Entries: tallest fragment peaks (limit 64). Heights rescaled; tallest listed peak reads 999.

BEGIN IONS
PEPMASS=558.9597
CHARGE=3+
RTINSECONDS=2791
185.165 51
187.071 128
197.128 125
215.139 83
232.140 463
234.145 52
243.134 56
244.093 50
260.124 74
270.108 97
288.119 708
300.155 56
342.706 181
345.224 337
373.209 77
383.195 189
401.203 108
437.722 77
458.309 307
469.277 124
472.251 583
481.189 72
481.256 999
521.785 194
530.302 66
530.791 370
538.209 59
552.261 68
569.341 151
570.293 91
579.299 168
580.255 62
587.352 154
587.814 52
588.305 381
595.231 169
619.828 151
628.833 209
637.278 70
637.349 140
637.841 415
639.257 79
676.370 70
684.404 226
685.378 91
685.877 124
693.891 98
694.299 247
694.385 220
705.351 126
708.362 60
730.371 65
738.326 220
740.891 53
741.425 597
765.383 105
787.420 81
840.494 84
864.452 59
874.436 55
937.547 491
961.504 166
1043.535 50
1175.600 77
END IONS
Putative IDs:
  TGEIVDVPVGPELLGR with an aluminium ion in place of three protons (+23.958 Da) (unlocalised) (90%)
Observed mass: 1673.857 Da
Ions assigned: internal GE = 187.071, internal VP = 197.128, internal EI-CO = 215.139, y2 = 232.140, internal EI = 243.134, a3 = 260.124, b3-H2O = 270.108, b3 = 288.119, internal GEI = 300.155, y6++ = 342.706, y3 = 345.224, a4 = 373.209, b4-H2O = 383.195, b4 = 401.203, y4 = 458.309, y9++ = 469.277, internal EIVD(al) = 481.189, y5-H2O = 569.341, y11-H2O++ = 579.299, y5 = 587.352, y11++ = 588.305, y12-H2O++ = 628.833, y12++ = 637.841, b6 = 639.257, y6 = 684.404, y13-H2O++ = 685.378, y13-H2O++ M+1 = 685.877, y13++ = 694.385, b7 = 738.326, y7 = 741.425, y8 = 840.494, y9 = 937.547, y11 = 1175.600

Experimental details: Sample: Thermochaetoides thermophila. Conditions of this sample: material: purified mitochondrial complex I. Protein digestion was performed with trypsin. Precursors were fragmented using HCD; instrument: Orbitrap Fusion Lumos.